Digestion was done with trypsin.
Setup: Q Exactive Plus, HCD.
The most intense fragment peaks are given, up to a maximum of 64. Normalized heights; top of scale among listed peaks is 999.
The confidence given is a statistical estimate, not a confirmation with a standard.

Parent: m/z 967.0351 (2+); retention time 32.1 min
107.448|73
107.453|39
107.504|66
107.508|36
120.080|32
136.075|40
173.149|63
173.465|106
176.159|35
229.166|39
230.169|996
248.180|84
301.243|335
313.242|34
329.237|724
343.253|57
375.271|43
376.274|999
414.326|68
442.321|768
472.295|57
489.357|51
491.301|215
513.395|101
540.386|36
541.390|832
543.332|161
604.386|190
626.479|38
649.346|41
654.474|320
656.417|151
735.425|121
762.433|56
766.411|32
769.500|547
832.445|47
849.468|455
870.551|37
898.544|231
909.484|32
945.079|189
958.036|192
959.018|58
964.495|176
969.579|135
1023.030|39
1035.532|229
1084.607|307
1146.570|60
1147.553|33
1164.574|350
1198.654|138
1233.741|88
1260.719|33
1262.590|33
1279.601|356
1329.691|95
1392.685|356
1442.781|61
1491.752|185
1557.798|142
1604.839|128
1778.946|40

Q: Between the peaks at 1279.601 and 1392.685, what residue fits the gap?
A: The residue mass of leucine or isoleucine (L/I) is 113.084, which matches the gap of 113.084.

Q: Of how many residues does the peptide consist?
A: 13 residues long.

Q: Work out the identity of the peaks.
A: 376.274 y1; 491.301 y2; 604.386 y3; 735.425 y4; 849.468 y5; 964.495 y6; 1035.532 y7; 1164.574 y8; 1279.601 y9; 1392.685 y10; 1491.752 y11; 1604.839 y12; 329.237 b1; 442.321 b2; 541.390 b3; 654.474 b4; 769.500 b5; 898.544 b6; 969.579 b7; 1084.607 b8; 1198.654 b9; 1329.691 b10; 1442.781 b11; 1557.798 b12; 832.445 y5-NH3; 1146.570 y8-H2O; 1147.553 y8-NH3; 301.243 a1; 414.326 a2; 513.395 a3; 626.479 a4; 870.551 a6; 958.036 prec-H2O 2+; 230.169 cleaved tag

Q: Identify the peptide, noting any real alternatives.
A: (tmt)-VLVIDEADNMLDK(tmt)
Probability correct: 0.99

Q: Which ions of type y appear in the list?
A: y1, y2, y3, y4, y5, y6, y7, y8, y9, y10, y11 and y12.

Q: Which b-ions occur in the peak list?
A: b1, b2, b3, b4, b5, b6, b7, b8, b9, b10, b11 and b12.

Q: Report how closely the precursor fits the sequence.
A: m/z (calc) = 967.0395; error = -4.5 ppm.

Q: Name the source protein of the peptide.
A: RNA helicase (CTHT_0052410, G0SDN5, Chaetomium thermophilum), residues 317 to 329.